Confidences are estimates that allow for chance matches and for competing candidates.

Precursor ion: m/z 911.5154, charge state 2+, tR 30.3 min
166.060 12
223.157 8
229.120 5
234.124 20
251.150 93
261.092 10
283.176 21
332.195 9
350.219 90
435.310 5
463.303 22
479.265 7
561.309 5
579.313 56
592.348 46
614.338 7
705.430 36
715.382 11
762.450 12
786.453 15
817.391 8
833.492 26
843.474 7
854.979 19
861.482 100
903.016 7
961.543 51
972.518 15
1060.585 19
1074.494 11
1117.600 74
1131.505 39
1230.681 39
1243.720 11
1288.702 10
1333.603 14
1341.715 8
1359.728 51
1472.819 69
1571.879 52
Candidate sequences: {"LHVIELGAQPGKPSFTK": "near certain, 99%"}
PTMs: none
Monoisotopic mass: 1821.0149 Da
Matched intensity: 86%
Bonds covered: 10 of 16
Labelled peaks:
223.157  a2
251.150  b2
283.176  PGK internal
350.219  b3
435.310  a4
463.303  b4
479.265  HVIE internal
561.309  y5-H2O
579.313  y5
592.348  b5
705.430  b6
762.450  b7
786.453  y15^2
833.492  b8
843.474  y8-H2O
854.979  y16^2
861.482  y8
903.016  p-NH3^2
961.543  b9
972.518  y9-NH3
1060.585  y10
1117.600  y11
1230.681  y12
1243.720  b12
1341.715  y13-H2O
1359.728  y13
1472.819  y14
1571.879  y15

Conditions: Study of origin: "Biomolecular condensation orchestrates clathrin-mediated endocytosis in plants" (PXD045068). Organism(s): Arabidopsis thaliana. The sample: strain: PSB-D; material: cell suspension culture. Protein digestion was performed with trypsin. Recorded on Q Exactive.